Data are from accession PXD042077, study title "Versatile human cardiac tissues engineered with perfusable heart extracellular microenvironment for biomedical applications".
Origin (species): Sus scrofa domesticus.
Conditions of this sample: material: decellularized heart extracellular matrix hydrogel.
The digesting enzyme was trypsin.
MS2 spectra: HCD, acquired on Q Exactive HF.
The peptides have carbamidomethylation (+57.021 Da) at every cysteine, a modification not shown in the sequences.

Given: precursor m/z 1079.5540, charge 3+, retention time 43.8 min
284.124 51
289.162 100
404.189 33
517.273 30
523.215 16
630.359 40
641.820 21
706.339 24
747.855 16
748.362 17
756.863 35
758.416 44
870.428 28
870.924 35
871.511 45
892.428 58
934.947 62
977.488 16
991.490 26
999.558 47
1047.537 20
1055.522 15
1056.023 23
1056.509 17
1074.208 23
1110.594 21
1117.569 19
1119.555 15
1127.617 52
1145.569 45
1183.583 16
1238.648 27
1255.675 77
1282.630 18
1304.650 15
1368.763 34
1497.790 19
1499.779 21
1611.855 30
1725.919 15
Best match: (pyro)-QQPADAAARPGVHETLNEIQQQLQLLDNR
Match confidence: 99%
Modified residues: cyclisation to pyroglutamate on the N-terminus | Chemical formula: C137H222N44O47 | Precursor error: +2.1 ppm | Intensity explained: 87% | Cleavages seen: 18 of 28 | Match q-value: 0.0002 | Precursor neutral mass: 3235.640 Da
Peak identities:
284.124 51 int PAD
289.162 100 y(2)
404.189 33 y(3)
517.273 30 y(4)
523.215 16 b(5)
630.359 40 y(5)
641.820 21 b(13)^2+
706.339 24 b(14)^2+
747.855 16 b(15)-H2O^2+
748.362 17 b(15)-H2O^2+ isotope
756.863 35 b(15)^2+
758.416 44 y(6)
870.428 28 b(17)^2+
870.924 35 b(17)^2+ isotope
871.511 45 unassigned
892.428 58 b(9)
934.947 62 b(18)^2+
977.488 16 unassigned
991.490 26 b(19)^2+
999.558 47 y(8)
1047.537 20 unassigned
1055.522 15 b(20)^2+
1056.023 23 b(20)^2+ isotope
1056.509 17 unassigned
1074.208 23 unassigned
1110.594 21 y(9)-NH3
1117.569 19 a(12)
1119.555 15 b(21)^2+
1127.617 52 y(9)
1145.569 45 b(12)
1183.583 16 b(22)^2+
1238.648 27 y(10)-NH3
1255.675 77 y(10)
1282.630 18 b(13)
1304.650 15 unassigned
1368.763 34 y(11)
1497.790 19 y(12)
1499.779 21 unassigned
1611.855 30 y(13)
1725.919 15 unassigned